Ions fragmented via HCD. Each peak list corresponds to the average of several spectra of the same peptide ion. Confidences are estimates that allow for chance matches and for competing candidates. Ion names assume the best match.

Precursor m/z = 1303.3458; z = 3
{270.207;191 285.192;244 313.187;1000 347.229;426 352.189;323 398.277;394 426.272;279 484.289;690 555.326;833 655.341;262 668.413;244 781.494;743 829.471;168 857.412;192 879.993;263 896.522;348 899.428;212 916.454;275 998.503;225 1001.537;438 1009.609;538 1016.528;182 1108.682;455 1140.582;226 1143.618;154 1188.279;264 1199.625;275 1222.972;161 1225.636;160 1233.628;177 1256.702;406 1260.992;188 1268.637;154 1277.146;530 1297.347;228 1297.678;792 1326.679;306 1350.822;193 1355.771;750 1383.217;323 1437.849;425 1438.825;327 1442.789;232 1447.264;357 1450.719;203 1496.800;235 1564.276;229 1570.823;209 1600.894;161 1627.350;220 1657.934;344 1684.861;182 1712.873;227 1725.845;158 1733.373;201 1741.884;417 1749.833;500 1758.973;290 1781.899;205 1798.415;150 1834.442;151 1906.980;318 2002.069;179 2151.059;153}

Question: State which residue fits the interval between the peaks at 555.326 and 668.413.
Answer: For a gap of 113.087, the match is leucine or isoleucine (L/I), with residue mass 113.084.

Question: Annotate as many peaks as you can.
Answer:
347.229 → y3 +ISK
484.289 → y4 +H
555.326 → y5 +A
668.413 → y6 +I
781.494 → y7 +L
896.522 → y8 +D
1009.609 → y9 +L
1108.682 → y10 +V
1350.822 → y12 +NK
1437.849 → y13 +S
1600.894 → y14 +Y
1657.934 → y15 +G
829.471 → y15²⁺
1758.973 → y16 +T
879.993 → y16²⁺
2002.069 → y18 +NE
1001.537 → y18²⁺
1140.582 → y20²⁺ +YD
1233.628 → y21²⁺ +W
1277.146 → y22²⁺ +S
1326.679 → y23²⁺ +V
1383.217 → y24²⁺ +L
1447.264 → y25²⁺ +K
1496.800 → y26²⁺ +V
1627.350 → y28²⁺ +NF
1684.861 → y29²⁺ +D
1741.884 → y30²⁺ +N
1798.415 → y31²⁺ +L
1222.972 → y32³⁺ +A
313.187 → b4
426.272 → b5 +L
655.341 → b7 +ND
916.454 → b9 +NF
1143.618 → b11 +VK
1256.702 → b12 +L
1355.771 → b13 +V
1442.789 → b14 +S
1906.980 → b17 +WYD
1564.276 → b28²⁺
1712.873 → b31²⁺ +LIA
1268.637 → y22-NH3²⁺
1733.373 → y30-NH3²⁺
899.428 → b9-NH3
998.503 → b10-NH3
285.192 → a4
398.277 → a5
1297.347 → precursor-H2O³⁺
1297.678 → precursor-NH3³⁺

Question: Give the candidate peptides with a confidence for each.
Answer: AGIALNDNFVKLVSWYDNETGYSNKVLDLIAHISK, very high